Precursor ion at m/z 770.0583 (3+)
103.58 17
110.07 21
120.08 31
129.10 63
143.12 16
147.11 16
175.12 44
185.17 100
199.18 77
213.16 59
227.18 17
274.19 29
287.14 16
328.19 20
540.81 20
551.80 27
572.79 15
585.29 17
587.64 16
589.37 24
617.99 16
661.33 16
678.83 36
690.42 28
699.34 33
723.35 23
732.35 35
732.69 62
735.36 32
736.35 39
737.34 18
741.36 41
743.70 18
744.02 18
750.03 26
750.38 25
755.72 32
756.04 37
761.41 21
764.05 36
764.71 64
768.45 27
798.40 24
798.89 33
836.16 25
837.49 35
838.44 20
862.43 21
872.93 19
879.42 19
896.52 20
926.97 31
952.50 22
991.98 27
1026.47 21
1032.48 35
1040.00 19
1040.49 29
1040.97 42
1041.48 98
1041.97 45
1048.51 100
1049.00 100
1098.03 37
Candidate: IVDQEKYASGDKDFTSILTR plus a sodium ion in place of a proton (+21.982 Da), site not determined
Assignment confidence: fairly high, 90%
Other candidates: -
From protein: Extracellular ligand-binding receptor (DEACI_0435, A0A8S0XAH4); Taxon: Acididesulfobacillus acetoxydans
Fragment ions:
103.58 17 none
110.07 21 none
120.08 31 imm(F)
129.10 63 none
143.12 16 none
147.11 16 none
175.12 44 y1
185.17 100 a2
199.18 77 none
213.16 59 b2
227.18 17 none
274.19 29 none
287.14 16 none
328.19 20 b3
540.81 20 y9^2
551.80 27 none
572.79 15 none
585.29 17 b5
587.64 16 none
589.37 24 y5
617.99 16 none
661.33 16 none
678.83 36 b12^2
690.42 28 y6
699.34 33 y18^3
723.35 23 none
732.35 35 none
732.69 62 none
735.36 32 none
736.35 39 none
737.34 18 none
741.36 41 none
743.70 18 none
744.02 18 none
750.03 26 none
750.38 25 none
755.72 32 none
756.04 37 none
761.41 21 none
764.05 36 prec-H2O^3
764.71 64 none
768.45 27 none
798.40 24 y14^2
798.89 33 none
836.16 25 none
837.49 35 y7
838.44 20 none
862.43 21 y15^2
872.93 19 none
879.42 19 none
896.52 20 none
926.97 31 y16^2
952.50 22 y8
991.98 27 none
1026.47 21 none
1032.48 35 none
1040.00 19 y18-NH3^2
1040.49 29 none
1040.97 42 none
1041.48 98 none
1041.97 45 none
1048.51 100 y18^2
1049.00 100 none
1098.03 37 y19^2

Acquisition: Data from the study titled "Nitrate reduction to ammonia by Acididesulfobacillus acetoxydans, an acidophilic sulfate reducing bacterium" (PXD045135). The sample originates from Acididesulfobacillus acetoxydans. Conditions of this sample: strain: DSM 29876; material: cells; medium: anoxic basal medium with glycerol and yeast extract; time: mid-exponential phase; treatment: sulfate as electron acceptor (20 mM sulfate). Protease for the digest: trypsin. The instrument was Orbitrap Exploris 480, and the fragmentation method was HCD.